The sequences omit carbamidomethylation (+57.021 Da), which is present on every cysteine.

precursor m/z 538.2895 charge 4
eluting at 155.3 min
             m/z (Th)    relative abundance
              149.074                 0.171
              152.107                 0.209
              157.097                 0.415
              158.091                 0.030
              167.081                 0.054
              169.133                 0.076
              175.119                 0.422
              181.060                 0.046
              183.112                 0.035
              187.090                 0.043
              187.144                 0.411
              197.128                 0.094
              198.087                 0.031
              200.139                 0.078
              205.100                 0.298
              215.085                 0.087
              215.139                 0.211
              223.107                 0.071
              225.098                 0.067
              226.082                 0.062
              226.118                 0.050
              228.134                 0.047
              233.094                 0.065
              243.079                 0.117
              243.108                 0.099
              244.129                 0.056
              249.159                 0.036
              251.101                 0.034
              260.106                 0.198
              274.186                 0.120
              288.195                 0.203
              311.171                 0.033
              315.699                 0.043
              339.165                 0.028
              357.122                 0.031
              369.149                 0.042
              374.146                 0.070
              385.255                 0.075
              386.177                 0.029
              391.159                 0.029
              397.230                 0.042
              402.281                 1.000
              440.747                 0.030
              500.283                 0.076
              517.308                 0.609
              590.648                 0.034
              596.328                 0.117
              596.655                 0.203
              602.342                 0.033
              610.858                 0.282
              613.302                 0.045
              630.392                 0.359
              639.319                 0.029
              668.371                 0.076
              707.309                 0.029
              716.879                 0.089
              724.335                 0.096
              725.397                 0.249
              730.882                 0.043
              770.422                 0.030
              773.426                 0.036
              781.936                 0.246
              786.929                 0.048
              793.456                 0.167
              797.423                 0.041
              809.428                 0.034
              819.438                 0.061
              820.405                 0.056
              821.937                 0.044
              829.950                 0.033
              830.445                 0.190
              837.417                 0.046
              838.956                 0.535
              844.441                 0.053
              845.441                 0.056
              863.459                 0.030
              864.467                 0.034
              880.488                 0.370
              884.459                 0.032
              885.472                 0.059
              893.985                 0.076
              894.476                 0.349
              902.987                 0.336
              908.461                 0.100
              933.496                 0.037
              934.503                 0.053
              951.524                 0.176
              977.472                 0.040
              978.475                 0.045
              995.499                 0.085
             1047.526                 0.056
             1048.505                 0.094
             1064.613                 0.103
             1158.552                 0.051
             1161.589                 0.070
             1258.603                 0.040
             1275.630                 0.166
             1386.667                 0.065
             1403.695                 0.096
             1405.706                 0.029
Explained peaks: 175.119: y1 +R, 274.186: y2 +V, 402.281: y3 +K, 517.308: y4 +D, 630.392: y5 +L, 315.699: y5^2, 793.456: y6 +Y, 397.230: y6^2, 880.488: y7 +S, 440.747: y7^2, 951.524: y8 +A, 1064.613: y9 +L, 610.858: y10^2 +R, 668.371: y11^2 +D, 725.397: y12^2 +N, 781.936: y13^2 +L, 838.956: y14^2 +N, 902.987: y15^2 +Q, 215.139: b2 +LT, 158.091: y1-17, 385.255: y3-17, 500.283: y4-17, 863.459: y7-17, 934.503: y8-17, 602.342: y10-17^2, 716.879: y12-17^2, 773.426: y13-17^2, 829.950: y14-18^2, 830.445: y14-17^2, 893.985: y15-18^2, 894.476: y15-17^2, 197.128: b2-18, 187.144: a2, 200.139: int NL-28, 205.100: int TM-28, 215.085: int TM-18, 223.107: int SY-28, 228.134: int NL, 233.094: int TM, 243.108: int QN, 244.129: int DK, 251.101: int SY, 260.106: int MQ, 374.146: int MQN, 386.177: int NDR
ID: LTMQNLNDRLASYLDKVR [0.70] or ITMQNLNDRLASYLDKVR [0.25]
Observed mass: 2149.129 Da

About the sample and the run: The sample material stems from Homo sapiens. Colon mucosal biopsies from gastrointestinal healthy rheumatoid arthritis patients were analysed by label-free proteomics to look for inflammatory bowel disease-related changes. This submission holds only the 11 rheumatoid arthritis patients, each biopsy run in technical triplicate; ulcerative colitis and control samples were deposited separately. The proteins had been digested by trypsin. The fragmentation method was HCD.